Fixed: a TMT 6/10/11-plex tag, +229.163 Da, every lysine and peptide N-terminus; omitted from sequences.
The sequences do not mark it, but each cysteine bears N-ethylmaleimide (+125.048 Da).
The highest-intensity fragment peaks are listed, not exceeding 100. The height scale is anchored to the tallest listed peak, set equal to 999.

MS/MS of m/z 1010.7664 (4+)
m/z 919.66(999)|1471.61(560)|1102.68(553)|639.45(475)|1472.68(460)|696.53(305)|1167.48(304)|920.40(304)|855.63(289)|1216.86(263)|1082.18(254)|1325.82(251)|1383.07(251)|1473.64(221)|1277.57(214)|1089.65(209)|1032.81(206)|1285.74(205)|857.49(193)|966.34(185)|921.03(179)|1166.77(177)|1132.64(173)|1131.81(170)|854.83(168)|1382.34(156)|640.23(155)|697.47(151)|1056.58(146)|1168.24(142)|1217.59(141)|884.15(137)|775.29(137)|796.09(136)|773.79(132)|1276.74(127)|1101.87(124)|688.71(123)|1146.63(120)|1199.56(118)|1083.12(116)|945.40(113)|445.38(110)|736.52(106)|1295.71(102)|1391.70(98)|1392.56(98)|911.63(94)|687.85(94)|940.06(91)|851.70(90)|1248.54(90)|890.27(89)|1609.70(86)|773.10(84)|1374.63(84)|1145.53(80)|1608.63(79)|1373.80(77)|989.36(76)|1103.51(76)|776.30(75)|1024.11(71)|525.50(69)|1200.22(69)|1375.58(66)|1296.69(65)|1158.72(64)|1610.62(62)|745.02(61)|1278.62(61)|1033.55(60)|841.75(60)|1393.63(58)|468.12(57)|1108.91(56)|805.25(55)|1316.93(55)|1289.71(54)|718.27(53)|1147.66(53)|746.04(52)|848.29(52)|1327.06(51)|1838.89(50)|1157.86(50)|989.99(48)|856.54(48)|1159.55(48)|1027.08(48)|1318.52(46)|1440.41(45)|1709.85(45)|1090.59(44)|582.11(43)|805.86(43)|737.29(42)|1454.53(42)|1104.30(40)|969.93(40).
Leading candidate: KCFSIDNPGYEPEVVAVHPGGDTVAVGGTDGNVR
Posterior probability: 99%
Molecular formula: C171[13C]8H277N45[15N]2O57S; Error: +5.3 ppm; Intensity explained: 52%; Bonds covered: 20 of 33; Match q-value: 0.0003; Organism: Mus musculus; Precursor neutral mass: 4039.036 Da; Order taken from the database: K1-S4, I5-D6, P12-E13, G20-D22, T23-V24, G28-D30, G31-R34
Annotation: {"445.38": "y4", "718.27": "y7 +GTD", "775.29": "y8 +G", "945.40": "y10 +AV", "1145.53": "y12 +TV", "1374.63": "y15 +GGD", "1471.61": "y16 +P", "736.52": "y16++", "1608.63": "y17 +H", "890.27": "y19++ +AV", "989.36": "y21++ +VV", "1101.87": "y23++ +PE", "1166.77": "y24++ +E", "1248.54": "y25++ +Y", "525.50": "b4++", "1277.57": "b6 +ID", "639.45": "b6++", "1391.70": "b7 +N", "696.53": "b7++", "745.02": "b8++ +P", "773.79": "b9++ +G", "919.66": "b11++ +YE", "1082.18": "b14++ +PEV", "1131.81": "b15++ +V", "1167.48": "b16++ +A", "1216.86": "b17++ +V", "1056.58": "b25+++", "1199.56": "b30+++", "796.09": "y17-H2O++", "854.83": "y18++ or b10++", "857.49": "y9-NH3 or b18+++", "1032.81": "b24+++ or b13++", "776.30": "y8 isotope", "1278.62": "b6 isotope", "1375.58": "y15 isotope", "1392.56": "b7 isotope", "1472.68": "y16 isotope", "1609.70": "y17 isotope"}

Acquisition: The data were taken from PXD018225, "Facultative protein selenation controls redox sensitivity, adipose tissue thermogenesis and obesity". The sample material stems from Mus musculus. Proteins were digested with trypsin. The spectra come from LTQ Orbitrap Velos, and fragmentation was by CID. The fragment scans are low resolution (about ±0.5 m/z).